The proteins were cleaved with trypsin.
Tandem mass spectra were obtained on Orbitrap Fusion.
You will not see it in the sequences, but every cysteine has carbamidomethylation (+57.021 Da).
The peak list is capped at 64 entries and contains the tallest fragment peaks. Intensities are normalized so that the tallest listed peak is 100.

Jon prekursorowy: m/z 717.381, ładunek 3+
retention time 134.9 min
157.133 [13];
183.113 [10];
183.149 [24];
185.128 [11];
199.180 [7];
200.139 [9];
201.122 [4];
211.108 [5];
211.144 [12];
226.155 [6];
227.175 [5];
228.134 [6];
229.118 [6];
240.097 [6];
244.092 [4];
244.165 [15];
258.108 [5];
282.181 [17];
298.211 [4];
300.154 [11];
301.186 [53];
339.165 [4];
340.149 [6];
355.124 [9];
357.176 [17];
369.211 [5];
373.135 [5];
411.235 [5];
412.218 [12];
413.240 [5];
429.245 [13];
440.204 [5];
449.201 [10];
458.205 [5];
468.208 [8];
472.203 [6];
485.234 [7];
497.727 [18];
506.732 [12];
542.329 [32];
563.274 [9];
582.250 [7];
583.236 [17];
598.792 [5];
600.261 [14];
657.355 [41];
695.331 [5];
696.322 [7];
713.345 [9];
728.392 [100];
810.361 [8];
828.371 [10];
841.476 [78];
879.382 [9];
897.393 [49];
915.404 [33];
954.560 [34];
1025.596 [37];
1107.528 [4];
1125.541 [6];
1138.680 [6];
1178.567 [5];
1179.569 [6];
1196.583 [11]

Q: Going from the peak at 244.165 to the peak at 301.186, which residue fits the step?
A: Here the gap is 57.021, a match for glycine (G) with its residue mass of 57.021.

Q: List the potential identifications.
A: QVEQDLDSPIAILADLQGPK
P(correct): 0.99

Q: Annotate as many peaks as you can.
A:
internal-IA-CO 157.13
internal-PI-CO 183.15
internal-IA 185.13
internal-IL-CO 199.18
a2+ 200.14
internal-VE-CO 201.12
b2-NH3+ 211.11
internal-PI 211.14
y2-H2O+ 226.16
internal-IL 227.18
b2+ 228.13
internal-VE 229.12
internal-EQ-H2O 240.10
internal-QD 244.09
y2+ 244.17
internal-EQ 258.11
internal-PIA 282.18
internal-IAI 298.21
internal-LAD 300.15
y3+ 301.19
b3-H2O+ 339.17
b3-NH3+ 340.15
internal-EQD-H2O 355.12
b3+ 357.18
internal-SPIA 369.21
internal-EQD 373.14
y4-H2O+ 411.24
y4-NH3+ 412.22
internal-ILAD 413.24
y4+ 429.25
b4-NH3+ 468.21
internal-VEQD 472.20
b4+ 485.23
y5+ 542.33
b5-H2O+ 582.25
b5-NH3+ 583.24
b5+ 600.26
y6+ 657.36
b6-H2O+ 695.33
b6-NH3+ 696.32
b6+ 713.35
y7+ 728.39
b7-H2O+ 810.36
b7+ 828.37
y8+ 841.48
b8-H2O+ 897.39
b8+ 915.40
y9+ 954.56
y10+ 1025.60
b10-H2O+ 1107.53
b10+ 1125.54
y11+ 1138.68
b11-H2O+ 1178.57
b11-H2O+ iso1 1179.57
b11+ 1196.58

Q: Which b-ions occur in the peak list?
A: b2, b3, b4, b5, b6, b7, b8, b10 and b11.

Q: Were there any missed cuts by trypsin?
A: None were missed.

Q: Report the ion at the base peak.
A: m/z 728.392 corresponds to y7+, i.e. the last 7 residues (ADLQGPK), charge 1+.